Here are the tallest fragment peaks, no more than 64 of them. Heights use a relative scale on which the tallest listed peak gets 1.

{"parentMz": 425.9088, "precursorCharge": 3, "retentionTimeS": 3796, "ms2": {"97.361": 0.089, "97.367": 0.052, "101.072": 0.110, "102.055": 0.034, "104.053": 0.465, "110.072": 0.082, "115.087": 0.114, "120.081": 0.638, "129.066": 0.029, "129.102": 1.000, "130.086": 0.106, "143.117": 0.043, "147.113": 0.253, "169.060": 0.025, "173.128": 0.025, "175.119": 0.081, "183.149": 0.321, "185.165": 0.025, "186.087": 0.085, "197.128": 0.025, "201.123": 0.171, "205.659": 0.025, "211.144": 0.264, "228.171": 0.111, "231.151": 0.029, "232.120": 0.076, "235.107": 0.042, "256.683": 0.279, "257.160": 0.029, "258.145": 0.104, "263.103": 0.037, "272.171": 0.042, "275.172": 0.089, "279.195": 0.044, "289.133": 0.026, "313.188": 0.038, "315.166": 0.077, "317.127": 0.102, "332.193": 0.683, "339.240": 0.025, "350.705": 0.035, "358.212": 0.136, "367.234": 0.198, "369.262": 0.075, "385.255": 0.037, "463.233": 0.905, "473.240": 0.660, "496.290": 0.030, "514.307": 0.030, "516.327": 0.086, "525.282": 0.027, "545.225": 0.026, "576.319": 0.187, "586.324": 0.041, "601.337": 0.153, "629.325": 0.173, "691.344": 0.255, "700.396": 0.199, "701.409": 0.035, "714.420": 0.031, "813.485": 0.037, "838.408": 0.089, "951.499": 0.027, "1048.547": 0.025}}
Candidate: VKPLFDIMGQK (prob. 99%)
PTMs: none; Chemical formula: C59H98N14O15S; Precursor mass error: -0.9 ppm; Explained intensity: 73%; Backbone bonds with an ion: 9 of 10; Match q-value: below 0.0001; Species: Paracoccus denitrificans; Observed mass: 1274.705 Da; Order taken from the database: V1-K2
Identified fragments: 101.07 Q immonium | 104.05 M immonium | 120.08 F immonium | 129.10 y1-H2O | 130.09 y1-NH3 | 147.11 y1 | 186.09 int GQ | 211.14 b2-NH3 | 228.17 b2 | 232.12 y4^2+ | 235.11 int FD-CO | 257.16 y2-H2O | 258.15 y2-NH3 | 263.10 int FD | 275.17 y2 | 315.17 y3-NH3 | 317.13 int MGQ | 332.19 y3 | 339.24 int KPL | 350.71 b6^2+ | 358.21 int PLF | 463.23 y4 | 473.24 int PLFD | 576.32 y5 | 586.32 int PLFDI | 691.34 y6 | 700.40 b6 | 813.49 b7 | 838.41 y7 | 951.50 y8 | 1048.55 y9
Another precursor seems to contribute: RVLFMDELPR (3+), giving 175.12 y1 | 272.17 y2 | 369.26 b3 | 385.26 y3 | 516.33 b4 | 629.33 y5

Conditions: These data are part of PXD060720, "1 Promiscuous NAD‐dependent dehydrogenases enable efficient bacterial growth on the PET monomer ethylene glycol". The material is from Paracoccus denitrificans SD1. Sample details: material: cells. Digestion of the proteins employed trypsin. Spectra from Orbitrap Exploris 480, fragmentation method HCD.